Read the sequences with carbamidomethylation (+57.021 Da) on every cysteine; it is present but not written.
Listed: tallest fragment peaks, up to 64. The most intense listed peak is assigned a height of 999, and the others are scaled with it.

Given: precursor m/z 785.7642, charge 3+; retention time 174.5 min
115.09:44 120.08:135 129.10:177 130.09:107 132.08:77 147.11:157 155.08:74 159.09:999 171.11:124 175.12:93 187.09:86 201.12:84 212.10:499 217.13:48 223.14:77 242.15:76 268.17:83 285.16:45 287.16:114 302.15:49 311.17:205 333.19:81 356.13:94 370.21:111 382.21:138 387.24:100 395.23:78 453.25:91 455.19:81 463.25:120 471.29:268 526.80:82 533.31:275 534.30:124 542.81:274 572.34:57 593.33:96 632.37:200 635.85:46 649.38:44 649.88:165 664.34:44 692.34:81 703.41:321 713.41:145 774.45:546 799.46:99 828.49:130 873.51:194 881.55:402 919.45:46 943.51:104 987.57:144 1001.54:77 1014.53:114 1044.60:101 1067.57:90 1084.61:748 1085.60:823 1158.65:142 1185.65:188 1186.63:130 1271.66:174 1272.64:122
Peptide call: KLIDAETTAAAWPNVAAVSITGR
Confidence in the match: 0.99
PTMs: none
Elemental formula: C104H171N29O33
Calculated mass: 2354.2594 Da
Error: +4.8 ppm
Intensity explained: 52%
Stretches of unproven order: K1-A9, P13-N14, S19-I20, T21-G22
Identified fragments: 175.12 y1, 333.19 y3, 533.31 y5, 632.37 y6, 703.41 y7, 774.45 y8, 873.51 y9, 1084.61 y11, 542.81 y11 2+, 635.85 y12 2+, 943.51 b9, 1271.66 b12, 534.30 y11-NH3 2+, 463.25 b9-H2O 2+, 1067.57 b11-H2O, 171.11 internal VA, 201.12 internal SI, 212.10 internal PN, 242.15 internal VAA, 285.16 internal NVA, 311.17 internal PNV, 382.21 internal PNVA, 453.25 internal PNVAA, 159.09 immonium W

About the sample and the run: The sample material stems from Homo sapiens. Sample conditions: method: Q Exactive, LC-MS/MS. MS/MS fragmentation: HCD.